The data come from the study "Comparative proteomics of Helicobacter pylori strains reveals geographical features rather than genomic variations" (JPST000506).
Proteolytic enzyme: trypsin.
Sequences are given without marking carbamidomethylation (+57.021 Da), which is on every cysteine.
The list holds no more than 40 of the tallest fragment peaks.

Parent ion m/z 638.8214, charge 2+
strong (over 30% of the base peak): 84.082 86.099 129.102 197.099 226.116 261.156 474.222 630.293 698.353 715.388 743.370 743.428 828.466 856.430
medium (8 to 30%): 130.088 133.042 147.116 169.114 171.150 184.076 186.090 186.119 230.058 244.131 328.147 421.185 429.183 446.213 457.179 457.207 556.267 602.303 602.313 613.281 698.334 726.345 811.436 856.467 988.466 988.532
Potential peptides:
  RGMEVGLICNK - 99%
Mods: only the fixed ones
Formula: C52H93N17O16S2
Theoretical neutral mass: 1275.6428 Da
Measured neutral mass: 1275.628 Da
Order taken from the database: R1-E4, V5-G6
Fragment assignments: 84.082: K-NH3 immonium, 86.099: L/I immonium, 129.102: y1-H2O, 130.088: y1-NH3, 133.042: C(cam) immonium, 147.116: y1, 197.099: b2-NH3, 244.131: y2-NH3, 261.156: y2, 328.147: b3-NH3, 421.185: y3, 446.213: a4, 457.179: b4-NH3, 474.222: b4, 556.267: b5-NH3, 602.303: a6, 613.281: b6-NH3, 630.293: b6, 715.388: a7, 726.345: b7-NH3, 743.370: b7, 828.466: a8, 856.467: b8